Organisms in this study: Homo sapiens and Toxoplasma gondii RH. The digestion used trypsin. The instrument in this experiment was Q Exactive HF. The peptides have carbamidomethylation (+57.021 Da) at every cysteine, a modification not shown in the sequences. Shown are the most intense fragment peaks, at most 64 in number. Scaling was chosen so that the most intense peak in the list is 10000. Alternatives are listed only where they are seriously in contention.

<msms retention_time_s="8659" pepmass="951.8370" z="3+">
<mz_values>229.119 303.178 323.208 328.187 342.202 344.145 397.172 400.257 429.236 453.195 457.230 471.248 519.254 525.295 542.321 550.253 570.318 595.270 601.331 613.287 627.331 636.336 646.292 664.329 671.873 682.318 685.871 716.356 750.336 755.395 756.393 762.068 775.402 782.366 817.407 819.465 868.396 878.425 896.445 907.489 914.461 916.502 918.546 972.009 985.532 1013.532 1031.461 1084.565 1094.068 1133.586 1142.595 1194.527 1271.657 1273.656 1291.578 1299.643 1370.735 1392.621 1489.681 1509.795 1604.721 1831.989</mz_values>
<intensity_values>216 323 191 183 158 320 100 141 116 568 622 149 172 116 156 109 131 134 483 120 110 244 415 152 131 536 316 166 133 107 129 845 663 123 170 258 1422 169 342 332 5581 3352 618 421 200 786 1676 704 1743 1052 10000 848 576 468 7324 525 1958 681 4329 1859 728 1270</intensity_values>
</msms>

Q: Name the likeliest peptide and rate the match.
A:
1) IDVELPPEEPPKPLSQAVPTDNSGPVK [0.99]

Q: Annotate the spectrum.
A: 229.119 is b2, 323.208 is int PPK, 328.187 is b3, 342.202 is int VEL, 344.145 is int DVE, 400.257 is y4, 429.236 is a4, 453.195 is int PPEE, 457.230 is b4, 542.321 is a5, 550.253 is int PPEEP, 570.318 is b5, 601.331 is y6, 716.356 is y7, 755.395 is y15++, 817.407 is y8, 896.445 is y9-H2O, 907.489 is y18-H2O++, 914.461 is y9, 916.502 is y18++, 972.009 is y19-H2O++, 1013.532 is y10, 1084.565 is y11, 1094.068 is y21++, 1133.586 is y22-H2O++, 1142.595 is y22++, 1299.643 is y13, 1509.795 is y15, 1831.989 is y18

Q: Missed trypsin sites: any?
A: Count: 0.

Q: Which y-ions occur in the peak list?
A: y4, y6, y7, y8, y9, y10, y11, y13, y15, y18, y21 and y22.